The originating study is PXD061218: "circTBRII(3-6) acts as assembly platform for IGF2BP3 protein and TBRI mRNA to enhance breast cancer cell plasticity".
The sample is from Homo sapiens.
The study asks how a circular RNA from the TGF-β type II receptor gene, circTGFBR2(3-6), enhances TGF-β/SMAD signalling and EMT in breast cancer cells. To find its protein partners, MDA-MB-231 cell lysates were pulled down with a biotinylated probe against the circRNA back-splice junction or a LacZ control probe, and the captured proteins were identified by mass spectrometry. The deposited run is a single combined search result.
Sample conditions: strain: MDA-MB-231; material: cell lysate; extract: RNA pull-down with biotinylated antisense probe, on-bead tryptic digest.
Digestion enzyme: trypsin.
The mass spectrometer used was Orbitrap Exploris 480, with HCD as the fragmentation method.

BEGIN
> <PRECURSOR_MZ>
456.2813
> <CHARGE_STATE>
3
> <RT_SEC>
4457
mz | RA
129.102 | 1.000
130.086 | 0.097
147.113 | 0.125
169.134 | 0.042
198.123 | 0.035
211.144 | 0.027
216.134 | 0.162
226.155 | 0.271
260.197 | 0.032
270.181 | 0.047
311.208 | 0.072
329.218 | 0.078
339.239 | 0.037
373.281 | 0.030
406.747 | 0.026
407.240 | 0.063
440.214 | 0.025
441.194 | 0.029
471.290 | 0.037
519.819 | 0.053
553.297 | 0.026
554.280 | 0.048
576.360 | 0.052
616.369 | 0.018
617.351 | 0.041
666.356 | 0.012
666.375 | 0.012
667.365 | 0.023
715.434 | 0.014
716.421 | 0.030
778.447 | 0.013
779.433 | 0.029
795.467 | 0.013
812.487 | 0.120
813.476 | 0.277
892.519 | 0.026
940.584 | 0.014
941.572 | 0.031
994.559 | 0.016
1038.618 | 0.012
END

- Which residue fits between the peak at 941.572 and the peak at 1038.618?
  The spacing of 97.046 matches proline (P), whose residue mass is 97.053.

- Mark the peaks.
  y(1) 147.11
y(2) 260.20
y(3) 373.28
y(5) 617.35
y(6) 716.42
y(7) 813.48
y(7) 2+ 407.24
y(8) 941.57
y(8) 2+ 471.29
y(9) 1038.62
y(9) 2+ 519.82
y(10) 2+ 576.36
b(2) 216.13
b(3) 329.22
b(9) 994.56
y(1)-H2O 129.10
y(1)-NH3 130.09
y(7)-H2O 795.47
b(2)-H2O 198.12
b(3)-H2O 311.21
internal-LP 211.14
internal-PK 226.16
internal-KLP 339.24
internal-PVQ[Deamidated]DL 554.28
internal-PVQ[Deamidated]DLI 667.37

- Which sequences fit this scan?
  SKLPKPVQ[Deamidated]DLIK
ID confidence: 95%

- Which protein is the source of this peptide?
  Poly [ADP-ribose] polymerase 1 (PARP1, P09874), residues 663 to 674.

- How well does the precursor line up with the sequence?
  The error is -0.8 ppm, given a calculated m/z of 456.2817.

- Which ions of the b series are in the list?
  b2, b3 and b9.